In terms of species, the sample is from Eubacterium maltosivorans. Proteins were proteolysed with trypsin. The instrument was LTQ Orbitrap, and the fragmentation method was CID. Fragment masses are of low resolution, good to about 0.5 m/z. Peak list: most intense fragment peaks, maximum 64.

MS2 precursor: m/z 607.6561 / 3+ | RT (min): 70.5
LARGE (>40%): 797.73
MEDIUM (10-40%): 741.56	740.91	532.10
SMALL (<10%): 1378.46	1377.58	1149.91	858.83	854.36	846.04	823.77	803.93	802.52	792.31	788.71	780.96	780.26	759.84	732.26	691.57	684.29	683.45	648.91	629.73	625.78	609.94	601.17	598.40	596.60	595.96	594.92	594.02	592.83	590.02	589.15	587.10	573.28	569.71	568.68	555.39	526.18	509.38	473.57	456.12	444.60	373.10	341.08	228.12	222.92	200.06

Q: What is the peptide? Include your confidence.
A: NILDEKYTVEGDLRR
Confidence: confident

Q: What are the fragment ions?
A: a2 = 200.06 | y3++ = 222.92 | b2 = 228.12 | y8++ = 473.57 | y13+++ = 532.10 | y14+++ = 569.71 | y11++ = 683.45 | y12++ = 740.91 | y13++ = 797.73